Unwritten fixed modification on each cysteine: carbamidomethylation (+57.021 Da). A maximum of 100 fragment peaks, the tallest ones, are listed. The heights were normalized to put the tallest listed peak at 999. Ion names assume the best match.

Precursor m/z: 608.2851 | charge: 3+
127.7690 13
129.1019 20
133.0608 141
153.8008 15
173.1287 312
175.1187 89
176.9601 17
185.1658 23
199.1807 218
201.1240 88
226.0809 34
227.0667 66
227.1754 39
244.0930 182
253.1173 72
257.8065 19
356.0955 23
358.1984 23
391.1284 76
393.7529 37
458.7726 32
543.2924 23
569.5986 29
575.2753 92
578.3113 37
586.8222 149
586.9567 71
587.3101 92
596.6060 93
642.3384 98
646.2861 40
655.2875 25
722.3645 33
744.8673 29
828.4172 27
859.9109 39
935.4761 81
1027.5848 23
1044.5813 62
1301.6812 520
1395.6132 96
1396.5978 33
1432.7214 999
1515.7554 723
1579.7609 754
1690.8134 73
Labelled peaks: y1 = 175.1187, y7++ = 393.7529, y9 = 1044.5813, y10++ = 586.8222, y11 = 1301.6812, y12 = 1432.7214, y13 = 1579.7609, b2 = 244.0930, b3 = 391.1284, y10-NH3++ = 578.3113, y11-H2O++ = 642.3384, y13-CH4SO = 1515.7554, b2-H2O = 226.0809, b2-NH3 = 227.0667, precursor-CH4SO+++ = 586.9567, int. LI-CO = 199.1807, int. LI = 227.1754
Peptide candidates: {"DQM[Oxidation]MEQEELIAGTRR": "95%"}
Monoisotopic mass: 1821.8349 Da; Error: -0.8 ppm; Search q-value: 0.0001; Source protein: Kinesin-like protein (LOC113504608, A0A7E5WR31); Protein's organism: Trichoplusia ni

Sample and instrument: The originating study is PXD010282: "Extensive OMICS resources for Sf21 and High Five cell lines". The study covers Spodoptera frugiperda and Trichoplusia ni. The sample: strain: High Five; material: cells; extract: tryptic peptides, high pH reversed-phase prefractionated; method: MaxQuant Andromeda peak list, HCD FTMS. The digesting enzyme was trypsin. Where isotope peaks gave a fragment's charge, it was converted to its singly charged m/z.